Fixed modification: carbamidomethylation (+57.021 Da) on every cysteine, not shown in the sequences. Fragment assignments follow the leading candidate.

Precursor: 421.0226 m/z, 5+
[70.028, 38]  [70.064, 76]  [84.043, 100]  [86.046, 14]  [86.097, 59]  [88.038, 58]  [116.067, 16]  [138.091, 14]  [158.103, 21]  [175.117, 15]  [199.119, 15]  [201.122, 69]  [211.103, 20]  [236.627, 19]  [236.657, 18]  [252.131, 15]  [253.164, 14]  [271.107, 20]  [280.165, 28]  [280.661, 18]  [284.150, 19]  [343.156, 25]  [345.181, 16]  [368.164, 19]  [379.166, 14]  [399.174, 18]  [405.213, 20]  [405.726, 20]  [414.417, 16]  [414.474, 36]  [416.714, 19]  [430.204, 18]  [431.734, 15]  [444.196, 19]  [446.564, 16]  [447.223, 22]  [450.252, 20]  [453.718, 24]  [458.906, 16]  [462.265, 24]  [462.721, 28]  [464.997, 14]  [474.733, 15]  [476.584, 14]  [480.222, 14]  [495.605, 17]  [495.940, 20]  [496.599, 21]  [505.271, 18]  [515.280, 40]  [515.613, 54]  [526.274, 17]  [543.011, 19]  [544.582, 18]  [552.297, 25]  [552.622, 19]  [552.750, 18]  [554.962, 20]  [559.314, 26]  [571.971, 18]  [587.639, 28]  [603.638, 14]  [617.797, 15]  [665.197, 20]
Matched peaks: no assignments
Match: unassigned
Observed mass: 2100.077 Da

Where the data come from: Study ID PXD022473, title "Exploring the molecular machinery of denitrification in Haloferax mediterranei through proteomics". Source organism: Haloferax mediterranei ATCC 33500. Conditions of this sample: strain: R-4 (ATCC 33500); material: membrane fraction (detergent micelles); genotype: wild type; treatment: anaerobic with 50 mM nitrate (denitrifying); time: 6 days anaerobic incubation; medium: 20% salt water with 0.5% yeast extract; extract: Triton X-100 solubilised membrane proteins; method: reversed-phase peptide LC, positive ESI QTOF, Auto MS/MS. Digestion was done with trypsin. MS2 fragmentation method: CID.